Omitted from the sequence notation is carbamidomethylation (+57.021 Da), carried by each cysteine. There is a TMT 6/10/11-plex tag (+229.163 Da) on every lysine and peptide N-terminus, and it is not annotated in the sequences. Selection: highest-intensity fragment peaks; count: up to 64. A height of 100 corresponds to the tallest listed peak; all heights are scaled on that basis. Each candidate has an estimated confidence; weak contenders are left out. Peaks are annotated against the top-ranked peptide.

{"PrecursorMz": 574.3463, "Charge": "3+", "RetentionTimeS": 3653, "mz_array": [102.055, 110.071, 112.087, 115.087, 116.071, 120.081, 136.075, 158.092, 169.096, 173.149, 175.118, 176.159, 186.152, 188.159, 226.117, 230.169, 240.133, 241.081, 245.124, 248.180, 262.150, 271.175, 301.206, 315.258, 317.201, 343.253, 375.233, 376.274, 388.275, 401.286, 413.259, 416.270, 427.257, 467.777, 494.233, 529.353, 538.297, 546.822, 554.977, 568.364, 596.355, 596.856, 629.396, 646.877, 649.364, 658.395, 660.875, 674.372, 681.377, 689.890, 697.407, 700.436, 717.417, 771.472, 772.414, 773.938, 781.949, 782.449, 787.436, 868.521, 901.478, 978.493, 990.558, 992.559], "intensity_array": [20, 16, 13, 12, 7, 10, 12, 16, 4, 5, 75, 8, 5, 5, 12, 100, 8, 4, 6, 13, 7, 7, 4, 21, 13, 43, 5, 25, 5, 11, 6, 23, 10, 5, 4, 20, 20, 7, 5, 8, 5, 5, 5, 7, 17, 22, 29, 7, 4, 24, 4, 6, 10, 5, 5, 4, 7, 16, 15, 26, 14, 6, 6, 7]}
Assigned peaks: 102.055 immonium E; 112.087 immonium R-NH3; 158.092 y1-NH3; 175.118 y1; 230.169 intact tag; 240.133 PAA internal; 271.175 y2-NH3; 315.258 a1; 343.253 b1; 401.286 y3; 427.257 b5++; 546.822 b8++; 568.364 b3; 596.355 b9++; 596.856 b9++ iso1; 629.396 y5; 660.875 b10++; 681.377 y12-NH3++; 689.890 y12++; 697.407 b4; 700.436 y6; 717.417 b11++; 771.472 y7; 868.521 y8
ID: IPQERPAAVELLR
Reliability: 0.99
Modifications: only the fixed ones
Precursor error: -1.6 ppm
Cleavages seen: 11 of 12
Organism: Mus musculus
Observed mass: 1720.017 Da
Order taken from the database: P2-Q3

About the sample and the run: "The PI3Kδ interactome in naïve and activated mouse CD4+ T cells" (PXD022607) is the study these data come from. The sample was taken from Mus musculus. Experimental condition: material: CD4+ T cell blasts; extract: streptavidin affinity purification; mixed: p110δ-AviTag vs control pull-down, unstimulated vs TCR-stimulated. The proteins had been digested by trypsin. Which instrument and fragmentation? Q Exactive Plus and HCD.